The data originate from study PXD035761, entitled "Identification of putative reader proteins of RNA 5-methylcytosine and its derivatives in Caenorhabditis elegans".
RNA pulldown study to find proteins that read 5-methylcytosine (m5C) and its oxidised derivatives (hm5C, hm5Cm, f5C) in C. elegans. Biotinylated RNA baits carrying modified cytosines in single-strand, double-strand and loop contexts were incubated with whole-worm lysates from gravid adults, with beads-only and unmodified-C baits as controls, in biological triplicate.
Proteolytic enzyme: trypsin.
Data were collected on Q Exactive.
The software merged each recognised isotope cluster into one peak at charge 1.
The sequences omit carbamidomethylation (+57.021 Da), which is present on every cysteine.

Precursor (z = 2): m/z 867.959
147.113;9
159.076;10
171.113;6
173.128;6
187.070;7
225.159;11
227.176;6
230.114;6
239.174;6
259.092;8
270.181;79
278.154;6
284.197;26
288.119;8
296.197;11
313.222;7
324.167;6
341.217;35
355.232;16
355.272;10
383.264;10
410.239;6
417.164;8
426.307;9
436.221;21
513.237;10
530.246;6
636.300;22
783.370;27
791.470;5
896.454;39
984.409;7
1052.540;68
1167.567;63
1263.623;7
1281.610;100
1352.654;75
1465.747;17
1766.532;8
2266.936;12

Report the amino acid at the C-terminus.
Lysine (K)

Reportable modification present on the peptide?
Yes, this peptide has deamidation on N7.

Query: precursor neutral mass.
It is 1733.903 Da, since (m/z − 1.00728) × 2 gives that value.

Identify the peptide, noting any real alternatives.
VGILANN[Deamidated]GVLFAESAMK, high, 99%

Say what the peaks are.
147.113 [y1], 159.076 [int. SA], 171.113 [int. GI], 227.176 [int. IL], 270.181 [b3], 278.154 [y2], 284.197 [int. GIL], 288.119 [int. AES], 355.232 [int. GILA], 355.272 [a4], 383.264 [b4], 436.221 [y4], 636.300 [y6], 783.370 [y7], 896.454 [y8], 1052.540 [y10], 1167.567 [y11], 1281.610 [y12], 1352.654 [y13], 1465.747 [y14]

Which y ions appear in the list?
y1, y2, y4, y6, y7, y8, y10, y11, y12, y13 and y14.